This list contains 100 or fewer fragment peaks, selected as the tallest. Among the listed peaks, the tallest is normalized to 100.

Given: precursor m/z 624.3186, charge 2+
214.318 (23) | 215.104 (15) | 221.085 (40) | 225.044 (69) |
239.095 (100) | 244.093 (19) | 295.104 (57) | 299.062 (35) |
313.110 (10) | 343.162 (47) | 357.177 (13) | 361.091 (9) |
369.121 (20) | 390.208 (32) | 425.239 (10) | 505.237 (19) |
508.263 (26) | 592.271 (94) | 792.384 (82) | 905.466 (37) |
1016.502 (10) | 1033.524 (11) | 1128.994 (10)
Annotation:
215.104	b2
244.093	DQ internal
343.162	b3
357.177	DQL internal
390.208	y3
505.237	y4
508.263	y8-H2O++
592.271	y5
792.384	y6
905.466	y7
1016.502	y8-NH3
1033.524	y8
Top hit: VDQLK[+72.0211]SDQSR 0.90
Modifications: lactylation on K5; Elemental formula: C50H86N16O21; Calculated mass: 1246.6153 Da; Share of listed intensity explained: 51%; Cleavages seen: 6 of 9; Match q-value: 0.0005; Source protein: Keratin, type II cytoskeletal 1 (KRT1, P04264)

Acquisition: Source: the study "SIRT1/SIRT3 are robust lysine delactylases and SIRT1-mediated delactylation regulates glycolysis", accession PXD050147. The origin of the sample is Homo sapiens. Conditions of this sample: strain: HepG2; material: cells; health: hepatoblastoma; genotype: wild type; extract: lysine lactylation peptide enrichment (pan anti-Kla). The proteins underwent trypsin digestion. Measured on Q Exactive HF (HCD).